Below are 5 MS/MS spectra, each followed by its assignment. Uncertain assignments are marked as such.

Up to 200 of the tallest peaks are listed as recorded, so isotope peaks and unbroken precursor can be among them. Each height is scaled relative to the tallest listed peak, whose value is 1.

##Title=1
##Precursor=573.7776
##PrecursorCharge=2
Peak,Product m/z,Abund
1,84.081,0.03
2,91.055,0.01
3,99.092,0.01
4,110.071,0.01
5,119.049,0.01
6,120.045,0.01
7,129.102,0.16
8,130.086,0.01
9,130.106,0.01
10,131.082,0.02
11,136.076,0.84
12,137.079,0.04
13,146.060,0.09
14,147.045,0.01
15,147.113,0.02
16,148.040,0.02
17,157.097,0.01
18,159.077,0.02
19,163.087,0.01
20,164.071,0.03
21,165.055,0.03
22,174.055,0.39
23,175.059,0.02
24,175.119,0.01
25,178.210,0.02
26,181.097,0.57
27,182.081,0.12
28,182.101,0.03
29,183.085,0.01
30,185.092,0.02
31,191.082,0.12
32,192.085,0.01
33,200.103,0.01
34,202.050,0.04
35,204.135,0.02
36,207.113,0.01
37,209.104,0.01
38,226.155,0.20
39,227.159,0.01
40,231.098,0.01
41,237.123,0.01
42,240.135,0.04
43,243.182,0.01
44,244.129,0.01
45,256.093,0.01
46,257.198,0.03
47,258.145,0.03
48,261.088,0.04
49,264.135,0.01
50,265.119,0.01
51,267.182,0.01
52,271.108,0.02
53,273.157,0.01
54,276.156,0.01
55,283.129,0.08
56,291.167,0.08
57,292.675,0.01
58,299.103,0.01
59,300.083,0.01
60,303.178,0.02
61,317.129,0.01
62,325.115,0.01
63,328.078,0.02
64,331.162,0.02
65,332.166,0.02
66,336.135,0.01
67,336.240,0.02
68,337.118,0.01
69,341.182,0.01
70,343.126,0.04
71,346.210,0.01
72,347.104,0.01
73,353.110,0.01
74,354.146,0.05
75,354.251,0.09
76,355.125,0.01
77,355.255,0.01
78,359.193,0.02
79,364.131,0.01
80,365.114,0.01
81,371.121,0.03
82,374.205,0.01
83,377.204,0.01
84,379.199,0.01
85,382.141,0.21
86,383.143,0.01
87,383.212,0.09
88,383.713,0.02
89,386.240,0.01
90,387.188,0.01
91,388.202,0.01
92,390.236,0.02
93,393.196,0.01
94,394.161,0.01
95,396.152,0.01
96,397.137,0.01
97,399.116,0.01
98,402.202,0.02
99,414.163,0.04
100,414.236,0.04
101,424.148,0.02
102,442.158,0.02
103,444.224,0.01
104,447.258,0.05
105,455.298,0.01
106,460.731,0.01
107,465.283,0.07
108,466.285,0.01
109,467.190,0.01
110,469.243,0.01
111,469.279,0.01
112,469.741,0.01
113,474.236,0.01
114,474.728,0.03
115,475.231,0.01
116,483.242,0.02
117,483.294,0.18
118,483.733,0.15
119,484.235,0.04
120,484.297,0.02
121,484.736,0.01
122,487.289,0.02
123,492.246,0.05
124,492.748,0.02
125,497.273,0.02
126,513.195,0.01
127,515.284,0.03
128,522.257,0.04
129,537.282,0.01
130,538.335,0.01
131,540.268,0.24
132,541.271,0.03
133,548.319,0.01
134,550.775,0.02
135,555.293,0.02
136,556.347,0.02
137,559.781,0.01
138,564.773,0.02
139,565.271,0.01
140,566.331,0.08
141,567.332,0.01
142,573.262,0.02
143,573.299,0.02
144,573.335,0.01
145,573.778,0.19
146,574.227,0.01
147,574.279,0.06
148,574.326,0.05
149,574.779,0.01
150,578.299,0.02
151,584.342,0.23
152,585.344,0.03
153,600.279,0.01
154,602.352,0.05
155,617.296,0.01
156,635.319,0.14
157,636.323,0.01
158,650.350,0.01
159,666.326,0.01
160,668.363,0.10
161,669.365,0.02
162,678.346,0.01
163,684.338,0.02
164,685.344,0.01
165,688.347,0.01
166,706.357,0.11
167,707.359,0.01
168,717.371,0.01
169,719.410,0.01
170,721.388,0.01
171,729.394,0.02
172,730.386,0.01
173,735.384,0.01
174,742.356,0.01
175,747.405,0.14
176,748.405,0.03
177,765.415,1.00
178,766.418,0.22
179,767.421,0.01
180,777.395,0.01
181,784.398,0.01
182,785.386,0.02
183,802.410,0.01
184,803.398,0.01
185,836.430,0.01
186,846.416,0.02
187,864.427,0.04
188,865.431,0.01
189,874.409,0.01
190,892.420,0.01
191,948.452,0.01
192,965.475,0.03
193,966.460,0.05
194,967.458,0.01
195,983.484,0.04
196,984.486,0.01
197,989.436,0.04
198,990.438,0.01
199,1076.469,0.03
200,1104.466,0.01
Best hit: not identified

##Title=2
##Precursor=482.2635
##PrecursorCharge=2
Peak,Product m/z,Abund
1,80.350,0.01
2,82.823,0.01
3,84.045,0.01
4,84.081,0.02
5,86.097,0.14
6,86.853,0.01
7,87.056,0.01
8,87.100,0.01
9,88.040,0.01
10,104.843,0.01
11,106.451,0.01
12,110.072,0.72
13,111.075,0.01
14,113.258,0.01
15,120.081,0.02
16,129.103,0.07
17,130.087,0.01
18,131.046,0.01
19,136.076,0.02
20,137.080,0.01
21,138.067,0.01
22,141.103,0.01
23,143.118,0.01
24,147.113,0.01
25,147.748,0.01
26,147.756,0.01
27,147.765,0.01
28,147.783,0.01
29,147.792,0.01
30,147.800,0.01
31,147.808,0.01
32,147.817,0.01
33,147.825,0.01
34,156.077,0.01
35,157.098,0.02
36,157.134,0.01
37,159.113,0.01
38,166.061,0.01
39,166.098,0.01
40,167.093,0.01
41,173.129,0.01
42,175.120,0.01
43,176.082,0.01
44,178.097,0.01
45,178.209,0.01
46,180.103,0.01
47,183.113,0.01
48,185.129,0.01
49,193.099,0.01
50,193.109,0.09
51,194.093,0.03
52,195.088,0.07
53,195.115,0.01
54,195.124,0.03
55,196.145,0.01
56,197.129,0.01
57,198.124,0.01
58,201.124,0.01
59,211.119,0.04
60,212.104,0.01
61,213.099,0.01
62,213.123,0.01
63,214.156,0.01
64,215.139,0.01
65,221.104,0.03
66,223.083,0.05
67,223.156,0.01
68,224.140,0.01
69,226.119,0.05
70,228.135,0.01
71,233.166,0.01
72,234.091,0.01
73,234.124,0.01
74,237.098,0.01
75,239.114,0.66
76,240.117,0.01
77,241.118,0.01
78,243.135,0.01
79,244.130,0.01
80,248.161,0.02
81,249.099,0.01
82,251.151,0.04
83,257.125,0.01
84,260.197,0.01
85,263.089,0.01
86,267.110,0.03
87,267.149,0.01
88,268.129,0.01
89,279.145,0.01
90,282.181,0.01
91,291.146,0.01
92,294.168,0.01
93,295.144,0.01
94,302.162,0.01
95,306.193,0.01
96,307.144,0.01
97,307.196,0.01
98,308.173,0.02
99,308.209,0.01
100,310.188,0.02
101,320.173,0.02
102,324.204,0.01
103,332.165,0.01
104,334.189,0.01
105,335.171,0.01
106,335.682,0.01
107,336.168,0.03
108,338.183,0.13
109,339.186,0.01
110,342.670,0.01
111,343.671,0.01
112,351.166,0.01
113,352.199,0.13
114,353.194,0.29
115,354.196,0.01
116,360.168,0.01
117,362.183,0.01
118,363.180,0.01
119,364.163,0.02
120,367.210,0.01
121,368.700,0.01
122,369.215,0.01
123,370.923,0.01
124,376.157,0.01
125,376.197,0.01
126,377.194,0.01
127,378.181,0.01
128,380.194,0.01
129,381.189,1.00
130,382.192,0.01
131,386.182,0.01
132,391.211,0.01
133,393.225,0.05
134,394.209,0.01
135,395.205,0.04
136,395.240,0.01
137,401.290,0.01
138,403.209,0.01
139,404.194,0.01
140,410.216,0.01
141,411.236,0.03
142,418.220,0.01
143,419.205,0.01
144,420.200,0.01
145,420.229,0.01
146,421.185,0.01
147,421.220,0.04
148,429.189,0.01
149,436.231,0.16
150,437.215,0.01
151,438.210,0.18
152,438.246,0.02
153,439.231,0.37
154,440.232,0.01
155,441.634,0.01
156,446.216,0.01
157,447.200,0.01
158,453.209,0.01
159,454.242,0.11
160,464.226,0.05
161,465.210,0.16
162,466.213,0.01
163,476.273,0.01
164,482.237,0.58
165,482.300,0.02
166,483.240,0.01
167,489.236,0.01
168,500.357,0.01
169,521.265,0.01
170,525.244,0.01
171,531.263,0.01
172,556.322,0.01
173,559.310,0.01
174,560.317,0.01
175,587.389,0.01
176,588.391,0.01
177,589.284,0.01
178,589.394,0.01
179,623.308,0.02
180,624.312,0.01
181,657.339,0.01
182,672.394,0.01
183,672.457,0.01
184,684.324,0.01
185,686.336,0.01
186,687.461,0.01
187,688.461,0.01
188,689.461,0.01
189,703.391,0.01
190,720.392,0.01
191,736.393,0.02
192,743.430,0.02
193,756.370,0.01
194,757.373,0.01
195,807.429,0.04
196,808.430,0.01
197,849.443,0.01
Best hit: unidentified

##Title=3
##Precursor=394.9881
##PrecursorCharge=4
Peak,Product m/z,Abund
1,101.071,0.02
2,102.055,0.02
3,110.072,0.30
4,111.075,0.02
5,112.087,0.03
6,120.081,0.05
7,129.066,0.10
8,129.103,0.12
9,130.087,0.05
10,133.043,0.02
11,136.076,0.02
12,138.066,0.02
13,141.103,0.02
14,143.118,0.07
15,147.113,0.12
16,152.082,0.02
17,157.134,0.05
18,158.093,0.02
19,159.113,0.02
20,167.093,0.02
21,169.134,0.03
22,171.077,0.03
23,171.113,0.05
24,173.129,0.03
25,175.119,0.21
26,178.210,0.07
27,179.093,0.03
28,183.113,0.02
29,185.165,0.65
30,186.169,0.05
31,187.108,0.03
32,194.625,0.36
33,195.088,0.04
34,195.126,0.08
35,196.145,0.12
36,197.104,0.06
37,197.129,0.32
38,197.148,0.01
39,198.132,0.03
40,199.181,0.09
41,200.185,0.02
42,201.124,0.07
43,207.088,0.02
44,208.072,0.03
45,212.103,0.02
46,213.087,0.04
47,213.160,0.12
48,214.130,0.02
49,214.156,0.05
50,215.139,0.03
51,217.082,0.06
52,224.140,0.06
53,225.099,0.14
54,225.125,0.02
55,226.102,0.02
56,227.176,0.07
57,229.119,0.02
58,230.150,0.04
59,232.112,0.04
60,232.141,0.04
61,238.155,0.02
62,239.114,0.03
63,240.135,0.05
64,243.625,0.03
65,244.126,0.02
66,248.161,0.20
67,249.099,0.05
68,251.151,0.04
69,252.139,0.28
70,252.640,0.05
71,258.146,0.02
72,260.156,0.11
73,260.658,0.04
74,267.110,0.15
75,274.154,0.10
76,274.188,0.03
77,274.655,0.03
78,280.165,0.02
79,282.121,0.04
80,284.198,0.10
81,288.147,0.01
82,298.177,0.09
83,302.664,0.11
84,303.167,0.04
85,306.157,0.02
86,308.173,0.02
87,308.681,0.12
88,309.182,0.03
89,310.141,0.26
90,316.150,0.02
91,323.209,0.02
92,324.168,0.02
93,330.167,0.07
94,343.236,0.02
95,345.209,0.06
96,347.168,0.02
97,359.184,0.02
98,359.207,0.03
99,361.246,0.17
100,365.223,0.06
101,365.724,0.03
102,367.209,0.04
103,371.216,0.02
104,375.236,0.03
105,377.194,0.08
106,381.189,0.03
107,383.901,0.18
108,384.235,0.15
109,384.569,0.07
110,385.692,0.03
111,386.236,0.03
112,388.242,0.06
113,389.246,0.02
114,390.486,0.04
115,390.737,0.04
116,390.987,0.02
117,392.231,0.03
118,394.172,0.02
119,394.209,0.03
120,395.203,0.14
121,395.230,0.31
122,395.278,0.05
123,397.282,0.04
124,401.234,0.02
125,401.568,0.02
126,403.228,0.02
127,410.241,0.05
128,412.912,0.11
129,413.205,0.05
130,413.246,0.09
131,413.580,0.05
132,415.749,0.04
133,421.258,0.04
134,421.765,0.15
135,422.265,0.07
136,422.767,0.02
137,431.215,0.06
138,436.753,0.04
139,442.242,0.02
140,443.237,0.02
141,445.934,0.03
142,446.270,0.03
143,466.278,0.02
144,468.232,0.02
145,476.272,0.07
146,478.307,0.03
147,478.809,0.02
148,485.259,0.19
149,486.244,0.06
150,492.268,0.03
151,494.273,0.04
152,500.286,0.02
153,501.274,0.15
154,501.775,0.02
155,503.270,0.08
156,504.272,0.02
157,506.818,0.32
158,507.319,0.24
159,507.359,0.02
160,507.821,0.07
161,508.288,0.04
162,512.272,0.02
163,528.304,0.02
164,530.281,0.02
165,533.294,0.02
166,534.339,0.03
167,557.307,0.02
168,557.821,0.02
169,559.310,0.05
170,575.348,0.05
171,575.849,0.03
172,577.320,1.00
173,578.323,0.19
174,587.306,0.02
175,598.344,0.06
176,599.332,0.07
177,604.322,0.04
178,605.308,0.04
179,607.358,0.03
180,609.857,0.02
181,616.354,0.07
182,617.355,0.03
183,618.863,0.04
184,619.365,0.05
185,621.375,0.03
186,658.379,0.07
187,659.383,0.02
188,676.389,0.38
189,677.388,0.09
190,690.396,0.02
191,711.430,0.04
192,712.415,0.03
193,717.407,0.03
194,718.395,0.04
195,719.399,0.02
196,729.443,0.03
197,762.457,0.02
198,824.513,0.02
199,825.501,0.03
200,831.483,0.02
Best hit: QIVSHGIIILN(deam)GRR
Confidence in the match: confident
Other possibilities: none in contention
Mods: deamidation on N11 | Backbone bonds with an ion: 11 of 13
Assignments: 194.63 [y3^2] | 506.82 [y9^2] | 110.07 [immonium H] | 252.14 [y4^2] | 507.32 [y9^2+i] | 175.12 [y1] | 485.26 [y4-H2O] | 383.90 [y10^3] | 421.77 [y7^2] | 384.24 [y10^3+i] | 395.20 [SHGI internal] | 308.68 [y5^2] | 412.91 [y11^3] | 302.66 [b6-H2O^2] | 284.20 [GII internal] | 274.15 [b5-H2O^2] | 413.25 [y11^3+i] | 503.27 [y4] | 195.13 [y3^2+i] | 616.35 [y5] | 384.57 [y10^3+2i] | 422.27 [y7^2+i] | 599.33 [y5-NH3] | 507.82 [y9^2+2i] | 365.22 [y6^2] | 388.24 [y3] | 486.24 [y4-NH3] | 224.14 [b2-H2O] | 130.09 [y3^3] | 214.16 [a2] | 252.64 [y4^2+i] | 410.24 [b4-H2O] | 413.58 [y11^3+2i] | 575.35 [y10^2] | 619.37 [y11^2+i] | 421.26 [HGII internal] | 282.12 [SHG internal] | 415.75 [b8-H2O^2] | 605.31 [b6-NH3] | 618.86 [y11^2] | 718.40 [b7-NH3] | 390.49 [precursor-H2O^4] | 604.32 [b6-H2O] | 390.74 [precursor-H2O^4+i] | 303.17 [b6-H2O^2+i] | 397.28 [GIII internal] | 446.27 [y12^3+i] | 712.42 [y6-NH3] | 478.31 [y8^2] | 243.63 [y4-NH3^2] | 359.21 [b7-H2O^2] | 365.72 [y6^2+i] | 717.41 [b7-H2O] | 729.44 [y6] | 575.85 [y10^2+i] | 112.09 [immonium R-NH3] | 309.18 [y5^2+i] | 381.19 [VSHG internal] | 617.36 [y5+i] | 825.50 [y7-NH3] | 445.93 [y12^3] | 274.66 [b5-H2O^2+i] | 308.17 [HGI internal] | 478.81 [y8^2+i] | 371.22 [y3-NH3] | 504.27 [y4+i] | 389.25 [y3+i] | 422.77 [y7^2+2i] | 390.99 [precursor-H2O^4+2i] | 323.21 [b3-H2O] | 225.13 [b2-NH3] | 158.09 [y1-NH3] | 101.07 [a1] | 306.16 [VSH-H2O internal] | 719.40 [b7-NH3+i] | 324.17 [VSH internal] | 609.86 [y11-H2O^2] | 244.13 [y4-NH3^2+i] | 111.08 [immonium H+i] | 442.24 [LN(deam)GR internal]

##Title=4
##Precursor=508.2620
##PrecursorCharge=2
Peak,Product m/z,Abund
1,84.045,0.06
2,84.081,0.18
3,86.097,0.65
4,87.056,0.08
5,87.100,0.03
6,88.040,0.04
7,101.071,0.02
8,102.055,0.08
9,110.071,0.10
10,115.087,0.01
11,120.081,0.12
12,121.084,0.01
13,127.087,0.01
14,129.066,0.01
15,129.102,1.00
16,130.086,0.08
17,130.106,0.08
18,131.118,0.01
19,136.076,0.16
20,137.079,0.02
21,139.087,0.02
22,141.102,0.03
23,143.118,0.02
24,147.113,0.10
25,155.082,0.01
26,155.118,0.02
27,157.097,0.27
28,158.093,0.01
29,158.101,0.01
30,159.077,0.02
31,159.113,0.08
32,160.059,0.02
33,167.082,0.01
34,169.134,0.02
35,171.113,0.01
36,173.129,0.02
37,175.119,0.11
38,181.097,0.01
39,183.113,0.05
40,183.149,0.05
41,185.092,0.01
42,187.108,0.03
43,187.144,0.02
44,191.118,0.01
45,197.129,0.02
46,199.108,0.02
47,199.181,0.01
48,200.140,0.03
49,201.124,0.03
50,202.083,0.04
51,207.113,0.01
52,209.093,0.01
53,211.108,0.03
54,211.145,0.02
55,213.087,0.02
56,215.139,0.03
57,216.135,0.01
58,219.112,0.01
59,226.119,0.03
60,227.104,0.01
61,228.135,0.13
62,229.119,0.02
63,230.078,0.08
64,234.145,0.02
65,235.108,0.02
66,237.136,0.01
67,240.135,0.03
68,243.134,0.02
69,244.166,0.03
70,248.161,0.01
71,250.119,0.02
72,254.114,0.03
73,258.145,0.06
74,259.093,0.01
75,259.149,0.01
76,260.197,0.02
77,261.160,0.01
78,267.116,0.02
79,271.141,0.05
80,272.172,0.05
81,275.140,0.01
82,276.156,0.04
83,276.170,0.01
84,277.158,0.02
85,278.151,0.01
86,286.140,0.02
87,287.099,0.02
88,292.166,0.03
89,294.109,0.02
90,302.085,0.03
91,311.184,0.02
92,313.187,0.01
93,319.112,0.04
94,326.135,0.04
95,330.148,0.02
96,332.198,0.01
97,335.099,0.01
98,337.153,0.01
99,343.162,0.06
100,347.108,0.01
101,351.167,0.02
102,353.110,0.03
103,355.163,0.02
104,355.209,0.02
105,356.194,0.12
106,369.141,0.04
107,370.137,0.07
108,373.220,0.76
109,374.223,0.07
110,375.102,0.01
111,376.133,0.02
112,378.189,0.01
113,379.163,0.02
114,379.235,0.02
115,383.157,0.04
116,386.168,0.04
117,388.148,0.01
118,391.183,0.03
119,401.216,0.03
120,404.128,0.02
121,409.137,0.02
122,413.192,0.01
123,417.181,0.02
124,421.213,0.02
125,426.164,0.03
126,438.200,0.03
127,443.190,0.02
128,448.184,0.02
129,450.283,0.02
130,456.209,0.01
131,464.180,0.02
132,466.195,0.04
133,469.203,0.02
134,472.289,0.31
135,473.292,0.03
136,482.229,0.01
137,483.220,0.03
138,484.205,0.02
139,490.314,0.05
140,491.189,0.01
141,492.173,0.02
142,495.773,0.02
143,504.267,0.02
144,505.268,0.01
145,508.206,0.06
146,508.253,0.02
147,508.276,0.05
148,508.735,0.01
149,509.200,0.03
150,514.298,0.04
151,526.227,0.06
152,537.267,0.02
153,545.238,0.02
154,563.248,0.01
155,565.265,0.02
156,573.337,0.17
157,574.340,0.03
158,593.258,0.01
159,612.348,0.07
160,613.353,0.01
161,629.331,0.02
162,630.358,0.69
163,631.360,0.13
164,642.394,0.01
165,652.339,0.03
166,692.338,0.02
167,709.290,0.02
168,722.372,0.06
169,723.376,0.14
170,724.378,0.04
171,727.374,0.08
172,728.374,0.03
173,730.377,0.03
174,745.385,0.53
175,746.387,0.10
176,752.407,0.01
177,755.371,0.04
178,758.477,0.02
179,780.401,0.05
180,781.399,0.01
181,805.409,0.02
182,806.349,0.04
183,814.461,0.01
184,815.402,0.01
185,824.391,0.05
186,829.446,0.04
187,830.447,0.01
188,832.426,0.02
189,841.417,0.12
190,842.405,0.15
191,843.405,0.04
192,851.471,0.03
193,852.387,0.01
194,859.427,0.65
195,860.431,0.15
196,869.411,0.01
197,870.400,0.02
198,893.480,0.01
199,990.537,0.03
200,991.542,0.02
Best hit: (ac)-LNDGTVPTR picked at isotope +1
Confidence in the match: probable
Other possibilities: none in contention
Mods: acetylation on the N-terminus | Backbone bonds with an ion: 8 of 8
Assignments: 373.22 [y3] | 630.36 [y6] | 86.10 [immonium L/I] | 859.43 [y8] | 745.39 [y7] | 472.29 [y4] | 573.34 [y5] | 842.41 [y8-NH3] | 860.43 [y8+i] | 228.14 [y4-NH3^2] | 631.36 [y6+i] | 841.42 [y8-H2O] | 356.19 [y3-NH3] | 175.12 [y1] | 746.39 [y7+i] | 727.37 [y7-H2O] | 87.06 [immonium N] | 230.08 [ND internal] | 374.22 [y3+i] | 612.35 [y6-H2O] | 258.15 [GTV internal] | 183.11 [TV-H2O internal] | 202.08 [ND-CO internal] | 88.04 [immonium D] | 843.41 [y8-NH3+i] | 240.14 [GTV-H2O internal] | 473.29 [y4+i] | 574.34 [y5+i] | 728.37 [y7-H2O+i] | 201.12 [TV internal] | 87.10 [immonium L/I+i] | 421.21 [y8-H2O^2] | 169.13 [VP-CO internal] | 197.13 [VP internal] | 355.21 [y3-H2O] | 287.10 [NDG internal] | 173.13 [TV-CO internal] | 199.11 [PT internal] | 159.08 [GT internal] | 613.35 [y6-H2O+i] | 388.15 [NDGT internal] | 158.09 [y1-NH3] | 259.15 [GTV internal+i] | 276.17 [y2] | 181.10 [PT-H2O internal] | 171.11 [PT-CO internal]

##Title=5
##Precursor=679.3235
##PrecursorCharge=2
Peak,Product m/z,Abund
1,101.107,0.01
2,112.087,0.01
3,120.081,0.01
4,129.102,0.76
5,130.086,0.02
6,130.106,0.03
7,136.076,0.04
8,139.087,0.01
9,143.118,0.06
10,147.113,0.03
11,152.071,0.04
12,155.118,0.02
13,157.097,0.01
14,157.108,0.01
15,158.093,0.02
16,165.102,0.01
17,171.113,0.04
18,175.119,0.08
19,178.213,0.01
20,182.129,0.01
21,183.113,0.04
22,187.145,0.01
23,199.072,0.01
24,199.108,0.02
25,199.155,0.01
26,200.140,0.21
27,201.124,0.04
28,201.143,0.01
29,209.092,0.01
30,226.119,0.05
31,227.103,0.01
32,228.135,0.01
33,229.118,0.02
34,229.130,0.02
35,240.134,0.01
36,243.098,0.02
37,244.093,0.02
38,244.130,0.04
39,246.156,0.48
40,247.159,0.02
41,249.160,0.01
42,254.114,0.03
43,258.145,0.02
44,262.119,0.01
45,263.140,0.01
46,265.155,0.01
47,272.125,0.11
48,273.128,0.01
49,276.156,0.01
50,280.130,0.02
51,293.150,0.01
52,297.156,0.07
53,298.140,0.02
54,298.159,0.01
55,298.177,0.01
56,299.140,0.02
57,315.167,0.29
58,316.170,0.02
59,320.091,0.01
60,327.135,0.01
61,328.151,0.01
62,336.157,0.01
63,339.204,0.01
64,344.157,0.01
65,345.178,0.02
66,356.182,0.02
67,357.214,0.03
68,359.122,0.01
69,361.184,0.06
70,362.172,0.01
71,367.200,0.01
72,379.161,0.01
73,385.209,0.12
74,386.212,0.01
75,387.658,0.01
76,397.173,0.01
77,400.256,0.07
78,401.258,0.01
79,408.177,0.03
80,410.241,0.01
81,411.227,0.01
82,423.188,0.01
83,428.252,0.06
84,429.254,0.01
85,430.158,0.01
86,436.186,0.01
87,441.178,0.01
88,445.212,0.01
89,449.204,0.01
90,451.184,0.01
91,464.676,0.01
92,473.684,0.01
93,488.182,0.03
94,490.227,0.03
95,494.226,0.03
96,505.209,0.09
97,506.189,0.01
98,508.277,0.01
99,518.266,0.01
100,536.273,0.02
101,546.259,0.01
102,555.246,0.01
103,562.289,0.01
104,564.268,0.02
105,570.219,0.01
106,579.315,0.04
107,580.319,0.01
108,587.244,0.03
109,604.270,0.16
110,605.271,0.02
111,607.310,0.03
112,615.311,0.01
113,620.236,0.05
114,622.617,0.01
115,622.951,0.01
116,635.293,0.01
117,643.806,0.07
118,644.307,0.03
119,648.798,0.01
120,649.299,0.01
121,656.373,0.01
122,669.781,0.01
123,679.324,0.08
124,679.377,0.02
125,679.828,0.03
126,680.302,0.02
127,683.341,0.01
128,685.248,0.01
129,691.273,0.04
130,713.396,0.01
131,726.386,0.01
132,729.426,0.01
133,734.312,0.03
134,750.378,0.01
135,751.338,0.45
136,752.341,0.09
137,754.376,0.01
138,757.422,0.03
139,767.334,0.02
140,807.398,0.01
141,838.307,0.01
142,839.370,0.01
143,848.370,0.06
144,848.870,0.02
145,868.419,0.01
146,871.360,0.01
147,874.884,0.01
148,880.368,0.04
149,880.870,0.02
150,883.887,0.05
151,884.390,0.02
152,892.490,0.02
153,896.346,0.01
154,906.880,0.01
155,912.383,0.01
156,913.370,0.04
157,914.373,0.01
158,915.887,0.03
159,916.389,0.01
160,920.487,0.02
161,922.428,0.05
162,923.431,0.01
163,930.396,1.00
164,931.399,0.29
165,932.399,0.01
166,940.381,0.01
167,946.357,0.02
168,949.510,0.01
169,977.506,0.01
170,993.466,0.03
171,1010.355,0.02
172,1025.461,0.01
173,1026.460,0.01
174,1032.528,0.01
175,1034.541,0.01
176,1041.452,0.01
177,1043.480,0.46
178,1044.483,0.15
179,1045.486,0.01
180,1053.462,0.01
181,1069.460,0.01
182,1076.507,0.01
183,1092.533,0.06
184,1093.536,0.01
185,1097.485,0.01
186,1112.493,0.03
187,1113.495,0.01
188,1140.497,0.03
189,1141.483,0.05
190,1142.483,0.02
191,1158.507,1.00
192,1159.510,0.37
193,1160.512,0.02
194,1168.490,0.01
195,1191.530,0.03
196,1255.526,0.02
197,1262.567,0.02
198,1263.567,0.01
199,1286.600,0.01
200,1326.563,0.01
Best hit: no reliable match

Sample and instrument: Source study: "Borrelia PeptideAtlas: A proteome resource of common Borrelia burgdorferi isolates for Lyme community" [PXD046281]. Material from Borreliella burgdorferi was analysed. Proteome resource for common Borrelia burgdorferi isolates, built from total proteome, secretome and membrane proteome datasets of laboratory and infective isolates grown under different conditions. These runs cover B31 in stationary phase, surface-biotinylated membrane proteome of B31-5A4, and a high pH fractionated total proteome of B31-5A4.